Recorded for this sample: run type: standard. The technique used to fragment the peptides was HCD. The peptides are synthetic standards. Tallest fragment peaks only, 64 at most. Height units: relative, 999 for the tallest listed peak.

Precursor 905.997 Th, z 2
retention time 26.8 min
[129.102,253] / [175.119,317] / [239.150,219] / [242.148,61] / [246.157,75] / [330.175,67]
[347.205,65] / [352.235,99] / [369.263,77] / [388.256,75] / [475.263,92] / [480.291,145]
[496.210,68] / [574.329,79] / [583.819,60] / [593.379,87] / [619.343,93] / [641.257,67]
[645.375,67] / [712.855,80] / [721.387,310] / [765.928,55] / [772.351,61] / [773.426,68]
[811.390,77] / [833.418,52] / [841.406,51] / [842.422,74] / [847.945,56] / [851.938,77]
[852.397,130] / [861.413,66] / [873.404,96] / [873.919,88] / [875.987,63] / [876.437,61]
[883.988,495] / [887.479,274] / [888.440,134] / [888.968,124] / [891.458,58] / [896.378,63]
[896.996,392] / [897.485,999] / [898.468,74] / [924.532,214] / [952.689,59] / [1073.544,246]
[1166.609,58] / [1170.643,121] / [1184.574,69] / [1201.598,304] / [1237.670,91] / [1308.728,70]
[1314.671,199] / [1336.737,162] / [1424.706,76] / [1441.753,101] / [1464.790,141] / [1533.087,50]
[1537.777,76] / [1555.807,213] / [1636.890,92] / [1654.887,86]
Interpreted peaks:
175.12  y1
246.16  y2
347.21  y3
475.26  y4
574.33  y5
645.38  y6
773.43  y7
887.48  y8
1073.54  y10
1201.60  y11
1314.67  y12
1555.81  y14
369.26  b3
924.53  b8
1166.61  b10
583.82  b10++
1237.67  b11
619.34  b11++
1336.74  b12
1464.79  b13
1636.89  b15
330.18  y3-NH3
1184.57  y11-NH3
1424.71  y13-H2O
712.86  y13-H2O++
847.95  y15-NH3++
239.15  b2-NH3
352.24  b3-NH3
480.29  b4-NH3
593.38  b5-NH3
897.00  parent-H2O++
897.49  parent-NH3++
242.15  LQ internal
Interpretation: VRLQIQGENQAVQTAR
Confidence: 0.99
Next best: -
PTMs: none
Molecular formula: C75H131N27O25
Monoisotopic mass: 1809.9809 Da
Bond coverage: 13 of 15
Residues the ladder does not order: V1-R2, G7-E8